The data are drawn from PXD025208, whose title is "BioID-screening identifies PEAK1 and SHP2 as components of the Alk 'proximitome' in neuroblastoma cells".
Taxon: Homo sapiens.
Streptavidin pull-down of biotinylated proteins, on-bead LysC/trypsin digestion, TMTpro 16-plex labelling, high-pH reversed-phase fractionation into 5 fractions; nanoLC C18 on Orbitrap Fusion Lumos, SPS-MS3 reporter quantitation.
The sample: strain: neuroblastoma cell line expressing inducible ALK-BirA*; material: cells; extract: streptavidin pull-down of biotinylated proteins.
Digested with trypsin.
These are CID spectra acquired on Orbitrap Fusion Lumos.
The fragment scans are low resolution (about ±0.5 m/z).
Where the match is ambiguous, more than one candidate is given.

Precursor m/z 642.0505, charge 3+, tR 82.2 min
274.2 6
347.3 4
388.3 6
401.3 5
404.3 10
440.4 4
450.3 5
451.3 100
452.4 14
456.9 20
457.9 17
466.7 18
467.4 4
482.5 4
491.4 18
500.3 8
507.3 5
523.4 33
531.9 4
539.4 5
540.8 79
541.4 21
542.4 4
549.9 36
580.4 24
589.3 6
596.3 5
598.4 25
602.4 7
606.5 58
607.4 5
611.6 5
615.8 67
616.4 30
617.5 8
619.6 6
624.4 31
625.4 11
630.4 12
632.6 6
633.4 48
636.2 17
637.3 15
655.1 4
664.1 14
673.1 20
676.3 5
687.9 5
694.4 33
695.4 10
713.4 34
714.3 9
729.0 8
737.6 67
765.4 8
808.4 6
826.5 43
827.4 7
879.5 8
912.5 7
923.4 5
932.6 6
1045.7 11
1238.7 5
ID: [TMTpro]-NVVTTLLNAGGEK[TMTpro]
Assignment confidence: very strong, 99%
Alternative assignments: none found
Chemical formula: C72[13C]14H148N18[15N]4O26
Monoisotopic mass: 1923.1286 Da
Precursor mass error: +0.5 ppm
Share of listed intensity explained: 41%
Backbone bonds with an ion: 6 of 12
Protein's organism: Homo sapiens
Fragment matches: y1 at 451.3, b12++ at 737.6, b9++ at 615.8, b7++ at 523.4, y4 at 694.4, y2 or b8++ at 580.4, b11++ at 673.1, b6++ at 466.7, precursor-H2O+++ at 636.2, b11-H2O++ at 664.1, y1 isotope at 452.4, b7 at 1045.7, y4 isotope at 695.4, b2-H2O at 500.3, y5 at 765.4, y6 at 879.5, b6 at 932.6, y4-H2O at 676.3, y6++ at 440.4